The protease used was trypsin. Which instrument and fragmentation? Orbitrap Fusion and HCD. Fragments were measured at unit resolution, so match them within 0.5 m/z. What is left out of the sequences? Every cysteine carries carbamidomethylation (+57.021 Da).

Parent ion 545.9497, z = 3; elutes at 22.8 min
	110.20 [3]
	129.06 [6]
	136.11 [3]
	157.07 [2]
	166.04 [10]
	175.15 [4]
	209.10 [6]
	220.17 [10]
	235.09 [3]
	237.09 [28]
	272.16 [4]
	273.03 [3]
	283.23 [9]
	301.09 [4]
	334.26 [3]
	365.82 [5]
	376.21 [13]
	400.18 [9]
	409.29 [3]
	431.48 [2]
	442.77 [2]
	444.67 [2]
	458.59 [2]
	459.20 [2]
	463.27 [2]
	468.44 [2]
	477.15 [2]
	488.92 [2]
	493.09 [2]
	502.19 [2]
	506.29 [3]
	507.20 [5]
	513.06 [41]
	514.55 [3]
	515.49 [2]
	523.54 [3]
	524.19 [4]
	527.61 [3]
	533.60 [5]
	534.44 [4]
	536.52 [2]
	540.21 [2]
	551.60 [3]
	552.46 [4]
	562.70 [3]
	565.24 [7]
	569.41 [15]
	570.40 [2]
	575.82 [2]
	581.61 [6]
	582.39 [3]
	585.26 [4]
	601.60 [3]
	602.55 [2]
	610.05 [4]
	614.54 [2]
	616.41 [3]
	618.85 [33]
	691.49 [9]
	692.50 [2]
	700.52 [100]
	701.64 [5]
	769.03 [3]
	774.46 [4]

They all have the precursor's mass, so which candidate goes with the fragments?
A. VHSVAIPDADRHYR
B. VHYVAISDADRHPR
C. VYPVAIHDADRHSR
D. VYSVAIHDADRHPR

Chosen: B (VHYVAISDADRHPR).

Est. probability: 99%
Matched peaks:
700.52	y12^2
513.06	y13^3
618.85	y11^2
237.09	b2
569.41	y10^2
376.21	y6^2
691.49	y12-H2O^2
283.23	y4^2
400.18	b3
565.24	y4
209.10	a2
175.15	y1
272.16	y2
409.29	y3
136.11	Y immonium
157.07	y1-H2O